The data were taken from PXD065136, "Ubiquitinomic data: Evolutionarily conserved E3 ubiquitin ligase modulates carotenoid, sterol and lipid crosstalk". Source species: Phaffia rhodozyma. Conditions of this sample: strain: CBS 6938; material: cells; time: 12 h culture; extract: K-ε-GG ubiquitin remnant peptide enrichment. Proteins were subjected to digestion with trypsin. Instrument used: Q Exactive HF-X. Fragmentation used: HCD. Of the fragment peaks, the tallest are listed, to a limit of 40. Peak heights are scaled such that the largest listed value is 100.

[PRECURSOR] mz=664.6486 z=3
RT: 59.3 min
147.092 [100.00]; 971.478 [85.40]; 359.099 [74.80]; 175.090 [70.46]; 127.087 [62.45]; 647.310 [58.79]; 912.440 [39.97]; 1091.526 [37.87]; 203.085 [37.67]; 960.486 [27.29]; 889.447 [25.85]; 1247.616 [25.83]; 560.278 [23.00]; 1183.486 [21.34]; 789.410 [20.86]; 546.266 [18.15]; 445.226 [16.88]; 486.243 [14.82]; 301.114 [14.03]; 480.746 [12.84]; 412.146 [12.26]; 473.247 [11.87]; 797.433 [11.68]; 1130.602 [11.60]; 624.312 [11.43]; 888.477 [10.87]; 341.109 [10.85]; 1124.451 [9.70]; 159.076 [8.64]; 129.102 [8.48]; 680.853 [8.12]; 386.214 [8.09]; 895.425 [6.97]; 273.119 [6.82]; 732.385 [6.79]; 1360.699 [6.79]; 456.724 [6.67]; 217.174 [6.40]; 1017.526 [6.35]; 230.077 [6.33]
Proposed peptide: AMENDALGVMAK(gg)SSSGGPR (confidence 99%)
Chemical formula: C79H134N26O30S2
Calculated monoisotopic mass: 1990.9201 Da
Share of listed intensity explained: 44%
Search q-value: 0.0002
From protein: Palmitoyltransferase (A0A0F7STU5)
Organism: Phaffia rhodozyma
Peak labels:
147.092 [100.00] (n/a); 971.478 [85.40] (n/a); 359.099 [74.80] (n/a); 175.090 [70.46] (a2); 127.087 [62.45] (n/a); 647.310 [58.79] (y7); 912.440 [39.97] (n/a); 1091.526 [37.87] (y10); 203.085 [37.67] (b2); 960.486 [27.29] (y9); 889.447 [25.85] (y8); 1247.616 [25.83] (y12); 560.278 [23.00] (y6); 1183.486 [21.34] (n/a); 789.410 [20.86] (n/a); 546.266 [18.15] (y10++); 445.226 [16.88] (y8++); 486.243 [14.82] (n/a); 301.114 [14.03] (int. NDA); 480.746 [12.84] (y9++); 412.146 [12.26] (n/a); 473.247 [11.87] (y5); 797.433 [11.68] (n/a); 1130.602 [11.60] (n/a); 624.312 [11.43] (y12++); 888.477 [10.87] (n/a); 341.109 [10.85] (n/a); 1124.451 [9.70] (n/a); 159.076 [8.64] (n/a); 129.102 [8.48] (n/a); 680.853 [8.12] (y13++); 386.214 [8.09] (y4); 895.425 [6.97] (y17++); 273.119 [6.82] (n/a); 732.385 [6.79] (n/a); 1360.699 [6.79] (y13); 456.724 [6.67] (n/a); 217.174 [6.40] (n/a); 1017.526 [6.35] (n/a); 230.077 [6.33] (int. ND)
Probably co-isolated: TGNQGVAHVLEVGGQGTIEK [z=3] - b2 159.076, b3 273.119, y7 732.385, y8 789.410, y9 888.477, y10 1017.526, y11 1130.602